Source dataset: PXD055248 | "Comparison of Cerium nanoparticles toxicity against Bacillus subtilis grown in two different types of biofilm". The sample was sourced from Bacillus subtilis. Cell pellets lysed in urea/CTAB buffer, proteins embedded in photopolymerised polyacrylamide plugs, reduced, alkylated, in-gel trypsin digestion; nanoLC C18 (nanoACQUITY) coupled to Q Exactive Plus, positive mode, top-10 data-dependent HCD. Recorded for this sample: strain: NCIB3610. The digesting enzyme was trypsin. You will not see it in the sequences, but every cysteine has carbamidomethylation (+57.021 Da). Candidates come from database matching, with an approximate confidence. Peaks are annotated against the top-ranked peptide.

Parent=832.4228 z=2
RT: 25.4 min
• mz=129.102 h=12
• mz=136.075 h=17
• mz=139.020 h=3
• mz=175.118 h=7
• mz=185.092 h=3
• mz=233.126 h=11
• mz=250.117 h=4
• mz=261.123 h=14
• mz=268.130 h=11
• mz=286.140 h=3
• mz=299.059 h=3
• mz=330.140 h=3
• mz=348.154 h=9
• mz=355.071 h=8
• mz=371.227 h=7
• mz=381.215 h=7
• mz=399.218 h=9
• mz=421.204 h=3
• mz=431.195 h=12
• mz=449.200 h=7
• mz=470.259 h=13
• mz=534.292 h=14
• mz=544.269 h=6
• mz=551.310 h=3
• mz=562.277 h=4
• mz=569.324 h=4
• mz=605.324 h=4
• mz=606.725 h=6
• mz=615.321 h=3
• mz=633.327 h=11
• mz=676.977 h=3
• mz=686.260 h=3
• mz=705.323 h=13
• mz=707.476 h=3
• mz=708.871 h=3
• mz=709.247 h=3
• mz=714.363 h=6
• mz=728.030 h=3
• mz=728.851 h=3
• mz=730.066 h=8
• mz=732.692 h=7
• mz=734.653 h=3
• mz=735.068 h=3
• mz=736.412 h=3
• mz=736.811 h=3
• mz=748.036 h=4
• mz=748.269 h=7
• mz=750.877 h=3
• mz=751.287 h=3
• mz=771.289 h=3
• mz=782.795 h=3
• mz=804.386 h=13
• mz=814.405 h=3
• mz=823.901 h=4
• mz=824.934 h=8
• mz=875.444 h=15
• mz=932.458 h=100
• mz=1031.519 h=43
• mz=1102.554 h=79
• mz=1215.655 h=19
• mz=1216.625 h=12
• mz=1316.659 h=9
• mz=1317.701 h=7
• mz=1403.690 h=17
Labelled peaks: [(175.118, "y1 +R"), (705.323, "y6"), (804.386, "y7 +V"), (875.444, "y8 +A"), (932.458, "y9 +G"), (1031.519, "y10 +V"), (1102.554, "y11 +A"), (1215.655, "y12 +I"), (750.877, "y15 2+ +PST"), (261.123, "b2 +YP"), (348.154, "b3 +S"), (449.200, "b4 +T"), (562.277, "b5 +I"), (633.327, "b6 +A"), (330.140, "b3-H2O"), (431.195, "b4-H2O"), (544.269, "b5-H2O"), (615.321, "b6-H2O"), (233.126, "a2"), (421.204, "a4"), (534.292, "a5"), (605.324, "a6"), (823.901, "precursor-NH3 2+"), (185.092, "internal-PS"), (268.130, "internal-PST-H2O"), (286.140, "internal-PST"), (470.259, "internal-PSTIA"), (569.324, "internal-PSTIAV"), (136.075, "immonium Y")]
Peptide: YPSTIAVGAVNSSNQR - near certain, 99%
Modified residues: none | Elemental formula: C70H114N22O25 | Mass error: -0.9 ppm | Cleavages seen: 11 of 15 | From protein: Subtilisin E (aprE, P04189) | Protein's organism: Bacillus subtilis | Precursor neutral mass: 1662.831 Da